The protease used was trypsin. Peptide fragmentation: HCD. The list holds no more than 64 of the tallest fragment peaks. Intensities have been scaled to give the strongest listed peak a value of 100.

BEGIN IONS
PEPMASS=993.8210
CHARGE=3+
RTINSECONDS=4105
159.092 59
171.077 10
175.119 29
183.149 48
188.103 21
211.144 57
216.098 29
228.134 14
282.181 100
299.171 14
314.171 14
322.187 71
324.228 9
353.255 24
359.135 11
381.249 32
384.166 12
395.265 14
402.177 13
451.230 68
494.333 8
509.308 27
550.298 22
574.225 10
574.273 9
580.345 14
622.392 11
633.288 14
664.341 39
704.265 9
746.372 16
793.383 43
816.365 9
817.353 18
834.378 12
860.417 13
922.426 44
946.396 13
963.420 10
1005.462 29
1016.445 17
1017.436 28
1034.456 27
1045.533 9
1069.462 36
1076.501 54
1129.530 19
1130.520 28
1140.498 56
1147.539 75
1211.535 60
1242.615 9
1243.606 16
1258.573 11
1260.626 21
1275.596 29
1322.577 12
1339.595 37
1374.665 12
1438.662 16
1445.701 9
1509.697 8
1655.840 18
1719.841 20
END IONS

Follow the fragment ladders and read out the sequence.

With a charge of 3+, the precursor at m/z 993.8210 amounts to 2978.441 Da as a neutral molecule.

Reading the y ions from the C-terminus, with water plus a proton (19.018) as the start:
y1 175.119: +156.101 = R
y2 322.187: +147.068 = F
y3 451.230: +129.043 = E
y4 550.298: +99.068 = V
y5 664.341: +114.043 = N
y6 793.383: +129.042 = E
y7 922.426: +129.043 = E
y8 1069.462: +147.036 = M(+15.99)
y9 1140.498: +71.036 = A
y10 1211.535: +71.037 = A
y11 1339.595: +128.060 = Q
y12 1438.662: +99.067 = V
y13 1509.697: +71.035 = A
y15 1719.841: +210.144 = maybe L/I + P; order not shown
What is left from the last y ion to MH+: 1259.61 = a stretch that the mass alone does not identify

b series, N-terminal end first, starting from the mass of a proton (1.007):
b2 216.098: +215.091 = maybe N + T, or Q + S; order not shown
b3 402.177: +186.079 = W
b5 574.225: +172.048 = maybe D + G; order not shown
b7 834.378: +260.153 = maybe F + L/I; order not shown
b8 963.420: +129.042 = E
b9 1034.456: +71.036 = A
b10 1147.539: +113.083 = L/I
b11 1260.626: +113.087 = L/I

Partial sequence: (215.091 Da)W(172.048 Da)(260.153 Da)EALL(210.144 Da)AVQAAM[Oxidation]EENVEFR. L stands for leucine or isoleucine, which have the same mass.

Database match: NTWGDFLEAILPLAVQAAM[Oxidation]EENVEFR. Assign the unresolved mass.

- NT: calculated 215.091, observed 215.091
- GD: calculated 172.048, observed 172.048
- FL: calculated 260.152, observed 260.153
- PL: calculated 210.137, observed 210.144
Its calculated mass is 2978.448 Da, and the precursor gives 2978.441.

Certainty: high
Ion assignments: 175.119 (y1) | 322.187 (y2) | 451.230 (y3) | 550.298 (y4) | 664.341 (y5) | 793.383 (y6) | 922.426 (y7) | 1069.462 (y8) | 1140.498 (y9) | 1211.535 (y10) | 1339.595 (y11) | 1438.662 (y12) | 1509.697 (y13) | 1719.841 (y15) | 860.417 (y15^2) | 216.098 (b2) | 402.177 (b3) | 574.225 (b5) | 834.378 (b7) | 963.420 (b8) | 1034.456 (b9) | 1147.539 (b10) | 1260.626 (b11) | 1005.462 (y8-CH4SO) | 1076.501 (y9-CH4SO) | 1275.596 (y11-CH4SO) | 1322.577 (y11-NH3) | 1374.665 (y12-CH4SO) | 1445.701 (y13-CH4SO) | 1655.840 (y15-CH4SO) | 384.166 (b3-H2O) | 704.265 (b6-NH3) | 816.365 (b7-H2O) | 817.353 (b7-NH3) | 946.396 (b8-NH3) | 1016.445 (b9-H2O) | 1017.436 (b9-NH3) | 1129.530 (b10-H2O) | 1130.520 (b10-NH3) | 1242.615 (b11-H2O) | 1243.606 (b11-NH3) | 188.103 (a2) | 183.149 (internal LP-CO) | 211.144 (internal LP) | 228.134 (internal VQ) | 282.181 (internal PLA) | 299.171 (internal AVQ) | 314.171 (internal LEA) | 324.228 (internal ILP) | 359.135 (internal WGD) | 381.249 (internal PLAV) | 395.265 (internal AILP) | 509.308 (internal PLAVQ) | 580.345 (internal PLAVQA) | 159.092 (immonium W)